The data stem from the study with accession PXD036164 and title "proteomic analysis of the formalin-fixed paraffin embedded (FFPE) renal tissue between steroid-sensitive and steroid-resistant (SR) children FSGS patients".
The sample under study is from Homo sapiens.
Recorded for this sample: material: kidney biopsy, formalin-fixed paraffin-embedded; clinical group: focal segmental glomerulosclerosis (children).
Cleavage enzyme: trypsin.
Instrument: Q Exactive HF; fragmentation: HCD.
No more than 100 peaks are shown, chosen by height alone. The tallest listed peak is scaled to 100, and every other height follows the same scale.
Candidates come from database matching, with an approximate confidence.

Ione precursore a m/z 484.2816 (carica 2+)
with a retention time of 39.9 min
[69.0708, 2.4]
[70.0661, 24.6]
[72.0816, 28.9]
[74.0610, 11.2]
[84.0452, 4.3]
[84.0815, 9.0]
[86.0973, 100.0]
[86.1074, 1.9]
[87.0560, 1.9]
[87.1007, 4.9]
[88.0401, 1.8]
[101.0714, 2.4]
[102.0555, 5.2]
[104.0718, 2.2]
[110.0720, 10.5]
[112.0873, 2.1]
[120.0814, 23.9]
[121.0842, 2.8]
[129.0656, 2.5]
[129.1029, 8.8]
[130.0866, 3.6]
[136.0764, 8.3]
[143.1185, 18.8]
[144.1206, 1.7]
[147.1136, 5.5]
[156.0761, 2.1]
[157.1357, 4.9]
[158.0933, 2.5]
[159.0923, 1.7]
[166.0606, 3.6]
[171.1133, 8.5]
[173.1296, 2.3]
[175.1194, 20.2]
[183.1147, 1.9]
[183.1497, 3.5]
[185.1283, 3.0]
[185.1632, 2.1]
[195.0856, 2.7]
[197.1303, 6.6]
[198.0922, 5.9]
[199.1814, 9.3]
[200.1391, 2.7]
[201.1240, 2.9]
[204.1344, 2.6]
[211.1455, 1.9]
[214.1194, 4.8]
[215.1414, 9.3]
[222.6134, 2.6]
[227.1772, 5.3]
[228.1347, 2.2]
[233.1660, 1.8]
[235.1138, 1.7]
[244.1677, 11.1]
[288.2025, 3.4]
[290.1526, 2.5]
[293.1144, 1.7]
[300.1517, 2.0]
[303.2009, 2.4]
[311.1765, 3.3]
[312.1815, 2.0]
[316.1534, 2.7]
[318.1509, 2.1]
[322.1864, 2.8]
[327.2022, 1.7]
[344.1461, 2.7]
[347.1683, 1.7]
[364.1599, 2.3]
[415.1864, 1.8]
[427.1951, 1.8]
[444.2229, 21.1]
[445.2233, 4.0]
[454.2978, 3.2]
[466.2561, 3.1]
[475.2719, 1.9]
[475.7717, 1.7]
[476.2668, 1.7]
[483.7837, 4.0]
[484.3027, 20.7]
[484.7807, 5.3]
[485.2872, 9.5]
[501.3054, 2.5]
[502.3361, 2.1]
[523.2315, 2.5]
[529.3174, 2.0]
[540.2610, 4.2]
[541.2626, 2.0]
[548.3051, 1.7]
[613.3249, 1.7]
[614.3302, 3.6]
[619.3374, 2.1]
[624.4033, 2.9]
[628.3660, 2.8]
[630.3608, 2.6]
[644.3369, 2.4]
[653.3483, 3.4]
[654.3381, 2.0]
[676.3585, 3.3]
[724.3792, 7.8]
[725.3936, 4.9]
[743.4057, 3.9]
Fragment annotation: no ion series assigned
Call: none found